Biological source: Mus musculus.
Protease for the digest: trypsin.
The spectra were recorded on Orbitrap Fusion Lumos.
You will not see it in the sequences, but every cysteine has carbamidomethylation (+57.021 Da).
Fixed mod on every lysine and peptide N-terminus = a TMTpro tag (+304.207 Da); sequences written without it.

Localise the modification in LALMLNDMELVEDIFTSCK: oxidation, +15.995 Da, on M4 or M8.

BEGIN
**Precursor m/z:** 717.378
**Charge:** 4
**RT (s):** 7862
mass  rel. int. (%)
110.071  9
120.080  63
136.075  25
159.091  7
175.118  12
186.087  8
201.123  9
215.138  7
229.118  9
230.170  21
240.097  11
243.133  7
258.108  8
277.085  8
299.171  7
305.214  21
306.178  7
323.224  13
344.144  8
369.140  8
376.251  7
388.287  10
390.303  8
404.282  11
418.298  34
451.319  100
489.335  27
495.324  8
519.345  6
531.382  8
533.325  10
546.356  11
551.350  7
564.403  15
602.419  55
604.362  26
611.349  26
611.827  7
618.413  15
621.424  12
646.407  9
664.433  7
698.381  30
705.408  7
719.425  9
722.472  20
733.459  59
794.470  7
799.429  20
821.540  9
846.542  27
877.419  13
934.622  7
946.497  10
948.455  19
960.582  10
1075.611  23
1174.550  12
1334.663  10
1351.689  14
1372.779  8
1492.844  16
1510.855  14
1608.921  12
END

The site of modification is M8; the peptide is LALMLNDM[+15.9949]ELVEDIFTSCK. b4+ at 733.459, b5+ at 846.542 and b7+ at 1075.611: consistent with M8, not with M4.

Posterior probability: 0.99
Marked peaks: 120.080 [F immonium], 201.123 [VE-CO internal], 215.138 [EL-CO internal], 229.118 [VE internal], 243.133 [EL internal], 277.085 [M[+15.9949]E internal], 305.214 [cleaved tag], 306.178 [y2++], 344.144 [VED internal], 390.303 [a1+], 418.298 [b1+], 451.319 [y1+], 489.335 [b2+], 602.419 [b3+], 611.349 [y2+], 698.381 [y3+], 733.459 [b4+], 799.429 [y4+], 846.542 [b5+], 946.497 [y5+], 960.582 [b6+], 1075.611 [b7+], 1334.663 [b9-NH3+], 1351.689 [b9+]